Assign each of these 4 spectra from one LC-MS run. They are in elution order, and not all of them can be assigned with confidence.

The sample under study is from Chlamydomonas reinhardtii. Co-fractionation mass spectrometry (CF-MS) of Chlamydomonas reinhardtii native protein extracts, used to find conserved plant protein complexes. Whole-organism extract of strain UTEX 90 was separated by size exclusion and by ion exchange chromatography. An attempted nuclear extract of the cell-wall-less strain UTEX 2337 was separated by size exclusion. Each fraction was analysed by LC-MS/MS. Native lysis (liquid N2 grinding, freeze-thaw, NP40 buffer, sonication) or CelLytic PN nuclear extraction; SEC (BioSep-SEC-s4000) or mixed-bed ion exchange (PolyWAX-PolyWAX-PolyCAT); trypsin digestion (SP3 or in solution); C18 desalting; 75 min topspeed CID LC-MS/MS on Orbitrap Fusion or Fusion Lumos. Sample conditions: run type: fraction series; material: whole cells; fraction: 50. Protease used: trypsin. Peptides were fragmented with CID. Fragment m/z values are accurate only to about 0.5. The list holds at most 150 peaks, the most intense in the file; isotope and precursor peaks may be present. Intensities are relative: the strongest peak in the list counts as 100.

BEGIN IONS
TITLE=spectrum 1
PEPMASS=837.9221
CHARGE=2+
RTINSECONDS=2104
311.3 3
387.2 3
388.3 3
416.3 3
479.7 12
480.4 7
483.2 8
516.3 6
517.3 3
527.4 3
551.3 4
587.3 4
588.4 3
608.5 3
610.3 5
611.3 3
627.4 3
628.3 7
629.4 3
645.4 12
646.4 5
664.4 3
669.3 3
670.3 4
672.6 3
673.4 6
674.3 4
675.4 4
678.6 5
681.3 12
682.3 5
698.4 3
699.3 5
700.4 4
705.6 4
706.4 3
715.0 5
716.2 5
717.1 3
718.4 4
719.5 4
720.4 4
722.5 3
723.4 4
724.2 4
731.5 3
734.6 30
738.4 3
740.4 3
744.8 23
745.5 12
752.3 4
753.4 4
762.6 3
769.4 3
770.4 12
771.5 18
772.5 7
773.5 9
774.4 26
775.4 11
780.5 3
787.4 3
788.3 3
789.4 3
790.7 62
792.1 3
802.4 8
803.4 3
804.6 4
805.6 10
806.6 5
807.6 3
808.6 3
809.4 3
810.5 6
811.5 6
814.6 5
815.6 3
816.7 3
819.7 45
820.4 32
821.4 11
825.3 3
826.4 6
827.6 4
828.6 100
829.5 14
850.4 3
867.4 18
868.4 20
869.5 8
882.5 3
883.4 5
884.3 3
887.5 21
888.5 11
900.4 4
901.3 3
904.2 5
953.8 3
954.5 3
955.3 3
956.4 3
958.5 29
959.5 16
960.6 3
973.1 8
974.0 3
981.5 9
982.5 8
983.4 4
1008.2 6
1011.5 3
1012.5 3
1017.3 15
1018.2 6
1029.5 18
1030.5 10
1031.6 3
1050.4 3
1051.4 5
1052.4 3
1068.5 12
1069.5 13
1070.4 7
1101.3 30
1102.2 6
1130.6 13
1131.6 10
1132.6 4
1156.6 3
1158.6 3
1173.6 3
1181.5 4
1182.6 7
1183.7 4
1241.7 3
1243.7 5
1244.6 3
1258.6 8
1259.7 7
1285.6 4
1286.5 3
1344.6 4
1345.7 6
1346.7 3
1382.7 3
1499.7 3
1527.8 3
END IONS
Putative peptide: QSAEQTAALEEQLQK via the M+1 peak - almost certain
Molecular formula: C69H116N20O28
Protein: Uncharacterized protein (CHLRE_16g656950v5, A0A2K3CT91)
Position in protein: 2048-2062
Residues whose order the peaks leave open: S2-E4, Q12-K15
Labelled peaks:
479.7: y8(2+)
645.4: y5 or b6
698.4: b7-H2O
699.3: b7-NH3
769.4: b8-H2O
770.4: b8-NH3
773.5: y14(2+)
774.4: y6
775.4: y6 M+1
787.4: b8
828.6: p-H2O(2+)
882.5: b9-H2O
883.4: b9-NH3
884.3: b9-NH3 M+1
887.5: y7
888.5: y7 M+1
900.4: b9
901.3: b9 M+1
958.5: y8
959.5: y8 M+1
1029.5: y9
1030.5: y9 M+1
1130.6: y10
1131.6: y10 M+1
1158.6: b11
1241.7: y11-NH3
1258.6: y11
1259.7: y11 M+1
1382.7: b13-NH3

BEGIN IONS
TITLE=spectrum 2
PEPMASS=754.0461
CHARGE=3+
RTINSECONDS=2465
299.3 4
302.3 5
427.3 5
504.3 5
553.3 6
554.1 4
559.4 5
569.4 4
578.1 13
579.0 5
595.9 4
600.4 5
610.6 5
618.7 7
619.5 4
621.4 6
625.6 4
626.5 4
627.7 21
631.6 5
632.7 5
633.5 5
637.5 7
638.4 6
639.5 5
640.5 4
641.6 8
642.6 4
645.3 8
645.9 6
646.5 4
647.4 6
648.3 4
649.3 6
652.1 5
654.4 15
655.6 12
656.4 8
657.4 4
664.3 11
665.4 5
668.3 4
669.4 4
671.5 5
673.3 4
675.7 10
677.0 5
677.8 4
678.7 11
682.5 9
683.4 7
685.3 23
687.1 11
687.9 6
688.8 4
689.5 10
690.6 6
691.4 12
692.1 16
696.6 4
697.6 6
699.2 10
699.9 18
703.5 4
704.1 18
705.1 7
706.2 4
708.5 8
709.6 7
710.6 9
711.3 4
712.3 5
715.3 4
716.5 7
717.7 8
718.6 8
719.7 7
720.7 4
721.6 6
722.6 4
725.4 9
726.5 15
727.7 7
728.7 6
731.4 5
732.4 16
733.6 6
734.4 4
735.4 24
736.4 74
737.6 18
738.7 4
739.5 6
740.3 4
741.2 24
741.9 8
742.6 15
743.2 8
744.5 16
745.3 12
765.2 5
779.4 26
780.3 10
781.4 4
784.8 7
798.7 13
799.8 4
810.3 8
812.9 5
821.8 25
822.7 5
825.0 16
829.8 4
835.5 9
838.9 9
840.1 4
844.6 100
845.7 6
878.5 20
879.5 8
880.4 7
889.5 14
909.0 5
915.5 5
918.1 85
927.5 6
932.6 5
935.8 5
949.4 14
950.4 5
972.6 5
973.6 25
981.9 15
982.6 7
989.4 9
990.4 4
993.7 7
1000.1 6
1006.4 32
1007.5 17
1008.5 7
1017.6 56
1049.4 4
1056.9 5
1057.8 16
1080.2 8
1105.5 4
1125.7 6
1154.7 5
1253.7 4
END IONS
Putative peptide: KVAQNLQGMALVGAVDC[Carbamidomethyl]NDQK via the M+1 peak - almost certain
Molecular formula: C93H159N29O32S2
Protein: protein disulfide-isomerase (CHLRE_07g326600v5, A0A2K3DJK2)
Position in protein: 28-48
Residues whose order the peaks leave open: K1-A3, N5-L6, Q7-L11, N18-K21
Labelled peaks:
299.3: b3
427.3: b4
504.3: y4
578.1: b11(2+)
627.7: b12(2+)
654.4: b6
664.3: y5
665.4: y5 M+1
682.5: b14-H2O(2+)
691.4: b14(2+)
741.2: b15(2+)
779.4: y6
780.3: y6 M+1
798.7: b16(2+)
878.5: y7 or b17(2+)
949.4: y8
950.4: y8 M+1
989.4: y9-NH3
990.4: y9-NH3 M+1
1006.4: y9
1007.5: y9 M+1
1105.5: y10
1154.7: b11
1253.7: b12

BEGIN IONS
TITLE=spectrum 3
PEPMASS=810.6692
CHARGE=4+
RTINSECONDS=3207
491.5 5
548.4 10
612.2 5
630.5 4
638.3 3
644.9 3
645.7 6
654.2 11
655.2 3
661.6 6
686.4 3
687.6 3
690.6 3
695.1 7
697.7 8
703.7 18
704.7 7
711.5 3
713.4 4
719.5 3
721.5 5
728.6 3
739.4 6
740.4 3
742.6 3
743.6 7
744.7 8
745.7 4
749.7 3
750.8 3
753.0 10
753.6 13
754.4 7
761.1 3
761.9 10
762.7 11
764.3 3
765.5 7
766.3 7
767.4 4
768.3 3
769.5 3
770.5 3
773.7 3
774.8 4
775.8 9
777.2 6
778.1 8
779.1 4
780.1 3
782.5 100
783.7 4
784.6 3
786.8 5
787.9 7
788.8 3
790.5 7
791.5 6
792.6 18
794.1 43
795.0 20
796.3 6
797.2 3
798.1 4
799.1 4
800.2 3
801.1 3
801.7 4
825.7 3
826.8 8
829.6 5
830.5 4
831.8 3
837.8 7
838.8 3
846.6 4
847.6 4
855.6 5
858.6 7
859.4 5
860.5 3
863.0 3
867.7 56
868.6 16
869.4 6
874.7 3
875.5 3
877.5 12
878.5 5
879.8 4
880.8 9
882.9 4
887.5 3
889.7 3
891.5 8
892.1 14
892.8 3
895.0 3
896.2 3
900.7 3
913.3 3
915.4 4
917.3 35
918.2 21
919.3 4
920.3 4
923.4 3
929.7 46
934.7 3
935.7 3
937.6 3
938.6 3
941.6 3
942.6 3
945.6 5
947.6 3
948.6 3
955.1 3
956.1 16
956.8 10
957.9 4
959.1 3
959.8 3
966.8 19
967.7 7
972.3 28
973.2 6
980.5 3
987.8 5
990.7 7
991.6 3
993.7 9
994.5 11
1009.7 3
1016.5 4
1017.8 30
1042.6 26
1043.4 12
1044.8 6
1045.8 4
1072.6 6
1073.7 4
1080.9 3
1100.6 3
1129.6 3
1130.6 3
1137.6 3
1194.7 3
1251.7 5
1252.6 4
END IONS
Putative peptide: GMALNLQADHVGVVVFGNDSLIHQGDLVYR via the M+2 peak - more likely than not; else GMALN[Deamidated]LQADHVGVVVFGNDSLIHQGDLVYR via the M+1 peak - less likely
Protein: ATP synthase subunit alpha (atpA, Q96550)
Position in protein: 124-153
Labelled peaks (first sequence):
654.2: b13(2+)
703.7: b14(2+)
753.0: b15(2+)
775.8: y21(3+)
782.5: b8-NH3
794.1: y14(2+)
867.7: y15(2+)
917.3: y16(2+)
956.1: y26(3+)
966.8: y17(2+)
993.7: y27(3+)
1100.6: y9

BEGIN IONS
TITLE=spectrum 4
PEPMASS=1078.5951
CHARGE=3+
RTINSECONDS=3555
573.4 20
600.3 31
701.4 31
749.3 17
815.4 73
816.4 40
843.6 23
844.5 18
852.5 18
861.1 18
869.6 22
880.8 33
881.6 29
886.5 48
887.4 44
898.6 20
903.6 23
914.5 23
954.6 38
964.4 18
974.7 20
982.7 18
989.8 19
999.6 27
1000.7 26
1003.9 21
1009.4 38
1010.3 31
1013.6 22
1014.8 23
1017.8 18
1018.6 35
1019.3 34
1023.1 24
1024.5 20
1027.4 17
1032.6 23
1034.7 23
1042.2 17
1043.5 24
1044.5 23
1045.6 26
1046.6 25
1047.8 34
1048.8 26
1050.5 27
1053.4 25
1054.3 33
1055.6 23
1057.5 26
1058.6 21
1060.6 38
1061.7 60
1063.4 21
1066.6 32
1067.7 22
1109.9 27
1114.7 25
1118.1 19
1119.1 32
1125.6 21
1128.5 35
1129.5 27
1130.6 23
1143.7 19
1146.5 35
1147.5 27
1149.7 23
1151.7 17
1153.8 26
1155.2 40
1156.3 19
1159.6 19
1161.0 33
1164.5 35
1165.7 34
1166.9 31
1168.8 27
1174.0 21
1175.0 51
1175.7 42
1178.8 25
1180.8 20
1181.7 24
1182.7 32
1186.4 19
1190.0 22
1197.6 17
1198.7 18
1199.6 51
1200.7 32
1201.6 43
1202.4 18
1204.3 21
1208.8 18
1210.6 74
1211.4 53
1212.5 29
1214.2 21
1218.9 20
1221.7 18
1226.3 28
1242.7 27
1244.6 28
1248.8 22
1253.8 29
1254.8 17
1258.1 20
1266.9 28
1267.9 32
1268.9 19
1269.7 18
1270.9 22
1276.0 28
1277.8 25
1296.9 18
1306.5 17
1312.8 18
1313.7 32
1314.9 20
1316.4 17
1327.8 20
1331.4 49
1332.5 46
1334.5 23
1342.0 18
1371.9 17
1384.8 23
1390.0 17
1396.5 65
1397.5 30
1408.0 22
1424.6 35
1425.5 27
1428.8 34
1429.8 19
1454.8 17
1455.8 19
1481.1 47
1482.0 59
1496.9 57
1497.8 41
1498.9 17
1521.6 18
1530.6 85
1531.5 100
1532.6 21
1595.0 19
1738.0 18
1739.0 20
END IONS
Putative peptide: RVLAGGSAVQLDVMVPLVGTAAELANQEGLVR - almost certain
Molecular formula: C140H241N41O44S
Protein: pyruvate, phosphate dikinase (CHLRE_17g734548v5, A0A2K3CR97)
Position in protein: 775-806
Residues whose order the peaks leave open: R1-V15, P16-V18, T20-A21, E28-G29
Labelled peaks:
573.4: y5
701.4: y6
815.4: y7
816.4: y7 M+1
886.5: y8
903.6: b18(2+)
999.6: y9
1118.1: b23(2+)
1128.5: y10
1129.5: y10 M+1
1175.0: b24(2+)
1199.6: y11
1200.7: y11 M+1
1210.6: b25(2+)
1331.4: b27(2+)
1371.9: y13
1424.6: b29(2+)
1428.8: y14
1429.8: y14 M+1
1481.1: b30(2+)
1496.9: b15
1497.8: b15 M+1
1530.6: b31(2+)
1738.0: y17
1739.0: y17 M+1